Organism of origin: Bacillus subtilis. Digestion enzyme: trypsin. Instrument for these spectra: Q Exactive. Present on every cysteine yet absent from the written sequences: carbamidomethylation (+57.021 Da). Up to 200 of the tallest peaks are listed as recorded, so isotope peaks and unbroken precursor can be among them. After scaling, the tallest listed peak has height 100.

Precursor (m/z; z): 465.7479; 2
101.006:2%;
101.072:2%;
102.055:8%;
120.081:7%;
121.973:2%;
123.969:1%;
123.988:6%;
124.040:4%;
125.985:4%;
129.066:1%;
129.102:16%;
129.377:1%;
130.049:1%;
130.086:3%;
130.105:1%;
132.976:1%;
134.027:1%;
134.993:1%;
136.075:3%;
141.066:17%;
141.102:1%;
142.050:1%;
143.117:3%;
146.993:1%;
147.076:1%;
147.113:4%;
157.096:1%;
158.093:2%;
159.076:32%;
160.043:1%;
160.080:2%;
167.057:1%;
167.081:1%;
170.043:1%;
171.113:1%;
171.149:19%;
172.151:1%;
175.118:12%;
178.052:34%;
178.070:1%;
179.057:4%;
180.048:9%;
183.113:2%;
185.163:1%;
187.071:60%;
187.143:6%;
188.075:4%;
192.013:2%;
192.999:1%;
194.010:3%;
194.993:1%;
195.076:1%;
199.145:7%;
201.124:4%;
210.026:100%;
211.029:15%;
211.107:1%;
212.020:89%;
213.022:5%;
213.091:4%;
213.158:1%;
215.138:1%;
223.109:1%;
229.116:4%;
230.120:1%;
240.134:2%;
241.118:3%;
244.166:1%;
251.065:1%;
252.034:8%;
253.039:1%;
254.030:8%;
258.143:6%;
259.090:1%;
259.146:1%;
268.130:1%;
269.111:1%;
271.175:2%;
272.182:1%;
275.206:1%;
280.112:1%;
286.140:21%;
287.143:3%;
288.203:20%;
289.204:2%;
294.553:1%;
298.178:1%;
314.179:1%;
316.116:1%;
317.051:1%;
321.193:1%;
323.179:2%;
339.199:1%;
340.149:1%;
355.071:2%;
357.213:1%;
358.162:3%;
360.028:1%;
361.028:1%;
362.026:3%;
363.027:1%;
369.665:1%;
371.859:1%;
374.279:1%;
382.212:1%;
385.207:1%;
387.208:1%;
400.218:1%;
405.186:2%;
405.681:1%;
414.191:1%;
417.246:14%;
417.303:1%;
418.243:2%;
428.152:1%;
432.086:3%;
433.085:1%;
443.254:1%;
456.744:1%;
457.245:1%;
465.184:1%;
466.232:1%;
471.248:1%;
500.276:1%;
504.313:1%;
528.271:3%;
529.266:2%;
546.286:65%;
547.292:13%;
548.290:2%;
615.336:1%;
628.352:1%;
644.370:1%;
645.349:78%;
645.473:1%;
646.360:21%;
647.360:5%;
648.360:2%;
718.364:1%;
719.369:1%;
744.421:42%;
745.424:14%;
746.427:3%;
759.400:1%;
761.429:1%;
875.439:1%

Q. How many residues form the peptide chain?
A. It contains 8 residues.

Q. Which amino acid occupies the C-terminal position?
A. The residue is arginine (R).

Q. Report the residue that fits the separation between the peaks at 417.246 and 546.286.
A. They sit 129.040 apart, and that matches glutamate (E) (residue mass 129.043).

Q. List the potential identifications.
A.
- GEVVEELR, probability 0.99

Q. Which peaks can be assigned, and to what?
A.
* 175.118 = y1
* 288.203 = y2
* 417.246 = y3
* 546.286 = y4
* 645.349 = y5
* 323.179 = y5 2+
* 744.421 = y6
* 187.071 = b2
* 286.140 = b3
* 385.207 = b4
* 158.093 = y1-NH3
* 271.175 = y2-NH3
* 400.218 = y3-NH3
* 528.271 = y4-H2O
* 529.266 = y4-NH3
* 314.179 = y5-H2O 2+
* 268.130 = b3-H2O
* 159.076 = a2
* 258.143 = a3
* 357.213 = a4
* 456.744 = prec-H2O 2+
* 171.149 = int. VV-CO
* 199.145 = int. VV
* 201.124 = int. EV-CO
* 211.107 = int. EV-H2O
* 229.116 = int. EV
* 259.090 = int. EE
* 340.149 = int. VEE-H2O
* 358.162 = int. VEE
* 102.055 = immonium E
* 160.080 = a2 iso1
* 172.151 = int. VV-CO iso1
* 188.075 = b2 iso1
* 230.120 = int. EV iso1
* 259.146 = a3 iso1
* 287.143 = b3 iso1
* 289.204 = y2 iso1
* 457.245 = prec-H2O 2+ iso1
* 547.292 = y4 iso1
* 548.290 = y4 iso2
* 745.424 = y6 iso1
* 746.427 = y6 iso2

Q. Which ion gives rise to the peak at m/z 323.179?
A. Ion y5 2+ is the peak at m/z 323.179: the last 5 residues (VEELR), charge 2+.